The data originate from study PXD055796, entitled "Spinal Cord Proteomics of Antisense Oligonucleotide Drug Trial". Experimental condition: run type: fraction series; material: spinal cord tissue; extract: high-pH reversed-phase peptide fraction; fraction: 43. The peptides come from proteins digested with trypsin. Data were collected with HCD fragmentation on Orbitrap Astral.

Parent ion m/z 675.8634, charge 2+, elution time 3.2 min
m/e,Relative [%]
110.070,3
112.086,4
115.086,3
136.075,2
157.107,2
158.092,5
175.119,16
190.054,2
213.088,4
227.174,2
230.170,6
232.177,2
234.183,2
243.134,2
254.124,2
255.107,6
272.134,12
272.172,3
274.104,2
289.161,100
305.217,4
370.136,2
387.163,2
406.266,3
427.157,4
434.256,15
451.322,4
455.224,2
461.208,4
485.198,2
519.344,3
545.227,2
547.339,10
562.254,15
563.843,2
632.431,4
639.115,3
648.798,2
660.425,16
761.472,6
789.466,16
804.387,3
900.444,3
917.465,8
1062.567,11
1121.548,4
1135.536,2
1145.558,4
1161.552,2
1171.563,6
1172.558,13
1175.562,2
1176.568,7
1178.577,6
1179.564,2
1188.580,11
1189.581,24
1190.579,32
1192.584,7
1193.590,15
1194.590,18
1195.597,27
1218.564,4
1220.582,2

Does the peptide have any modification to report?
Yes, it carries a TMTpro tag on the N-terminus.

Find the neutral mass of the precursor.
Evaluating 2 × (m/z − 1.00728) gives 1349.712 Da.

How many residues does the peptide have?
The peptide has 9 residues.

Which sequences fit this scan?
{"(+304.21)-ELLETGDNR": "high, 99%"}

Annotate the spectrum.
175.119 is y1 | 289.161 is y2 | 461.208 is y4 | 562.254 is y5 | 804.387 is y7 | 917.465 is y8 | 434.256 is b1 | 547.339 is b2 | 660.425 is b3 | 789.466 is b4 | 1062.567 is b7 | 157.107 is y1-H2O | 158.092 is y1-NH3 | 272.134 is y2-NH3 | 387.163 is y3-NH3 | 545.227 is y5-NH3 | 900.444 is y8-NH3 | 519.344 is a2 | 632.431 is a3 | 761.472 is a4 | 227.174 is LL internal | 243.134 is LE internal | 274.104 is TGD internal | 112.086 is imm R-NH3

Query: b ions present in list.
b1, b2, b3, b4 and b7.

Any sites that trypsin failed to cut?
No.